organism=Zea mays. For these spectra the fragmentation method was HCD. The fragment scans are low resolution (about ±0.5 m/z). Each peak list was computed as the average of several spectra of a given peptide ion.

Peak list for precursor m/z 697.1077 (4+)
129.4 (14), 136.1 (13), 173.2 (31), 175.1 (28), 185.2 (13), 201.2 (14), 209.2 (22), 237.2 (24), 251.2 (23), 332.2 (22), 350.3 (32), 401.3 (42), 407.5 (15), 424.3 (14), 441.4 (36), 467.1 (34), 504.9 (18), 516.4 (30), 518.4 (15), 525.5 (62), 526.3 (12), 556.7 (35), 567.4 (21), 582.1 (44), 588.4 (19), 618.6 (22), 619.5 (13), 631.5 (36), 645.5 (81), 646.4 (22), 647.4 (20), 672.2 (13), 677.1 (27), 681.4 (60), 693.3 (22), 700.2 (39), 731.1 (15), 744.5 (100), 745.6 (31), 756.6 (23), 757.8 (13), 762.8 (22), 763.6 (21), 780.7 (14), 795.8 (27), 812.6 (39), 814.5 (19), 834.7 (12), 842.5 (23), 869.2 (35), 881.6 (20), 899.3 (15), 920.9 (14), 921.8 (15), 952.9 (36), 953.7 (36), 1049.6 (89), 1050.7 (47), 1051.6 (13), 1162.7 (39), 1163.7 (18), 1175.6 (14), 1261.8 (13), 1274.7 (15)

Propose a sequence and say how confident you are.
SLNHDQFM(+15.99)EGVLHVLPAHVEDLLR (prob. 0.99)

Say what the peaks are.
175.1: y1, 401.3: y3, 516.4: y4, 645.5: y5, 744.5: y6, 881.6: y7, 441.4: y7²⁺, 1049.6: y9, 525.5: y9²⁺, 1162.7: y10, 582.1: y10²⁺, 1261.8: y11, 631.5: y11²⁺, 700.2: y12²⁺, 467.1: y12³⁺, 756.6: y13²⁺, 504.9: y13³⁺, 834.7: y15²⁺, 556.7: y15³⁺, 899.3: y16²⁺, 201.2: b2, 567.4: b5, 842.5: b7, 1175.6: b10, 588.4: b10²⁺, 1274.7: b11, 762.8: b13²⁺, 812.6: b14²⁺, 869.2: b15²⁺, 952.9: b17²⁺, 681.4: b18³⁺, 795.8: b21³⁺, 173.2: a2, 424.3: a4, 646.4: y5 13C, 745.6: y6 13C, 1050.7: y9 13C, 1163.7: y10 13C

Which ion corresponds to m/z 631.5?
That peak, m/z 631.5, is y11²⁺: the last 11 residues (VLPAHVEDLLR), charge 2+.

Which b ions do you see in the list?
b2, b5, b7, b10, b11, b13, b14, b15, b17, b18 and b21.